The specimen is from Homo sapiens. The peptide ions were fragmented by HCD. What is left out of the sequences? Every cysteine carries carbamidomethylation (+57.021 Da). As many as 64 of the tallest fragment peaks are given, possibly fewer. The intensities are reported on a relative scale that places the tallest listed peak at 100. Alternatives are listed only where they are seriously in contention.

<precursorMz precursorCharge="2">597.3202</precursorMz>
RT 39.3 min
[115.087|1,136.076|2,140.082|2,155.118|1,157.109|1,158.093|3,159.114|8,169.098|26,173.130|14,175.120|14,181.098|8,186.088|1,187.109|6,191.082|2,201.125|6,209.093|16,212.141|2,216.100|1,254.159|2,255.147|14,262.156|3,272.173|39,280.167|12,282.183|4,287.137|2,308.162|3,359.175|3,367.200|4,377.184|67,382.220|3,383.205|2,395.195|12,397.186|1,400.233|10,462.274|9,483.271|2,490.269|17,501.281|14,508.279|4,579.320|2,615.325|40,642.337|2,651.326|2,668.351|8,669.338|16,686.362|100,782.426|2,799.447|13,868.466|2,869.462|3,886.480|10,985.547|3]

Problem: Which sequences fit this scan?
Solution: [Gln->pyro-Glu]-QPVSLANTQPR
Confidence: 99%

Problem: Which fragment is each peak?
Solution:
175.120  y1 +R
272.173  y2 +P
400.233  y3 +Q
501.281  y4 +T
615.325  y5 +N
686.362  y6 +A
799.447  y7 +L
886.480  y8 +S
985.547  y9 +V
209.093  b2 +[Gln->pyro-Glu]-QP
308.162  b3 +V
395.195  b4 +S
508.279  b5 +L
579.320  b6 +A
157.109  y1-H2O
158.093  y1-NH3
255.147  y2-NH3
382.220  y3-H2O
383.205  y3-NH3
483.271  y4-H2O
668.351  y6-H2O
669.338  y6-NH3
782.426  y7-NH3
868.466  y8-H2O
191.082  b2-H2O
377.184  b4-H2O
490.269  b5-H2O
181.098  a2
280.167  a3
367.200  a4
159.114  int(VS-CO)
169.098  int(VS-H2O)
173.130  int(SL-CO)
186.088  int(AN)
187.109  int(VS)
201.125  int(SL)
216.100  int(NT)
287.137  int(ANT)

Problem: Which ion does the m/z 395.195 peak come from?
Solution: Ion: b4. m/z: 395.195. Corresponds to the first 4 residues (QPVS), charge 1+.

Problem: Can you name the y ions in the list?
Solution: y1, y2, y3, y4, y5, y6, y7, y8 and y9.